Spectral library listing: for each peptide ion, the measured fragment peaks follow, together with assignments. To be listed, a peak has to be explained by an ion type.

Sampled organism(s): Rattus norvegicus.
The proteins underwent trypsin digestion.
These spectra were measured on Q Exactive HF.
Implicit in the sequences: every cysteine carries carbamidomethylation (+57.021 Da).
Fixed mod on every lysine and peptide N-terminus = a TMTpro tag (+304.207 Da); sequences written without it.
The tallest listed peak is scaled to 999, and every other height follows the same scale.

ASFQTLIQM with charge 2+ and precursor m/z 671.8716
120.081 238 imm(F)
150.058 85 y_1
187.144 36 int TL-CO
199.180 35 int LI-CO
215.139 33 int TL
227.175 19 int LI
242.150 124 int IQ
260.106 501 y_2-H2O
261.090 307 y_2-NH3
276.134 23 int FQ
278.117 125 y_2
305.214 40 intact tag
348.257 37 a_1
376.251 147 b_1
445.276 56 b_2-H2O
463.284 271 b_2
582.357 64 a_3
592.341 57 b_3-H2O
610.352 457 b_3
710.415 63 a_4
738.411 616 b_4
811.463 99 a_5
821.447 666 b_5-H2O
839.458 999 b_5
924.547 108 a_6
934.532 161 b_6-H2O
935.520 24 b_6-NH3
952.542 384 b_6
1037.632 20 a_7
1065.627 65 b_7
Confidence: firm, 99%